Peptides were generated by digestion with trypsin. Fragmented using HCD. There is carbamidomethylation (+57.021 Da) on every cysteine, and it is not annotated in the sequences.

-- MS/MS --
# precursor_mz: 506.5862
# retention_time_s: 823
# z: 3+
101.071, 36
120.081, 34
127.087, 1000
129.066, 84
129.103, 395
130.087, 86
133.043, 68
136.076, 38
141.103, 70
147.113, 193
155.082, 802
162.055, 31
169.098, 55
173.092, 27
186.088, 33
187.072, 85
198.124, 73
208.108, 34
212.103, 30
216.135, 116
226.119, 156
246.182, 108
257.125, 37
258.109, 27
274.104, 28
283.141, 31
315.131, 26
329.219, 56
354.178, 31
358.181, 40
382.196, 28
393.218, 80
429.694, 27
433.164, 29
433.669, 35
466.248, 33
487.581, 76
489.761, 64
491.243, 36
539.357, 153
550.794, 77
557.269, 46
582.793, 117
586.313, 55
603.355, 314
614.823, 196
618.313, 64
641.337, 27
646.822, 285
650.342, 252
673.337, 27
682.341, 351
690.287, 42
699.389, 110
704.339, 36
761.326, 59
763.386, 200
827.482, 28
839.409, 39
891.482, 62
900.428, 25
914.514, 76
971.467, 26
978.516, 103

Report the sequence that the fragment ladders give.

The precursor has m/z 506.5862 and charge 3+, which gives a neutral mass of 1516.737 Da.

Here is the y series, read from the C-terminus and starting from water plus a proton (19.018):
y1 147.113: +128.095 = K
y2 246.182: +99.069 = V
y3 393.218: +147.036 = M(+15.99)
y5 603.355: +210.137 = a gap that could be L/I + P
y6 763.386: +160.031 = C(+57.02)
y7 891.482: +128.096 = K
y8 978.516: +87.034 = S
Interval from the last y ion to the full peptide (MH+): 539.23 = a gap, not read here

b ions: N-terminus first, starting mass one proton (1.007):
b2 155.082: +154.075 = a gap that could be G + P
b3 226.119: +71.037 = A
b4 283.141: +57.022 = G
b5 354.178: +71.037 = A

Joining the ladders at b 354.178 and y 978.516: 186.06 = a gap that could be A + D, or E + G

What the steps support is [gap 154.075]AGA[gap 186.06]SKC[gap 210.137]M(ox)VK; they leave the rest open.

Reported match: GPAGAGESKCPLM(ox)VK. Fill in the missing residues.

154.075: GP, 154.074 by calculation
186.06: GE, 186.064 by calculation
210.137: PL, 210.137 by calculation
Whole peptide: calculated 1516.738 Da, measured 1516.737.

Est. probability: 0.98
What each peak is:
127.087 a2
155.082 b2
129.103 y1-H2O
682.341 y13++
603.355 y5
646.822 y12++
650.342 y13-CH4SO++
763.386 y6
614.823 y12-CH4SO++
147.113 y1
226.119 b3
539.357 y5-CH4SO
582.793 y10++
216.135 internal SK
699.389 y6-CH4SO
246.182 y2
978.516 y8
130.087 y1-NH3
187.072 internal GE
129.066 internal AG
393.218 y3
550.794 y10-CH4SO++
914.514 y8-CH4SO
487.581 y14+++
198.124 a3
141.103 internal PA-CO
133.043 imm(C(cam))
489.761 y8++
618.313 y11++
891.482 y7
329.219 y3-CH4SO
169.098 internal PA
586.313 y11-CH4SO++
358.181 internal PLM(ox)
257.125 internal AGAG
101.071 internal AG-CO
208.108 b3-H2O
186.088 internal GAG
283.141 b4
354.178 b5
827.482 y7-CH4SO
274.104 internal GES
382.196 y6++
258.109 internal AGE
673.337 y13-H2O++
315.131 internal GAGE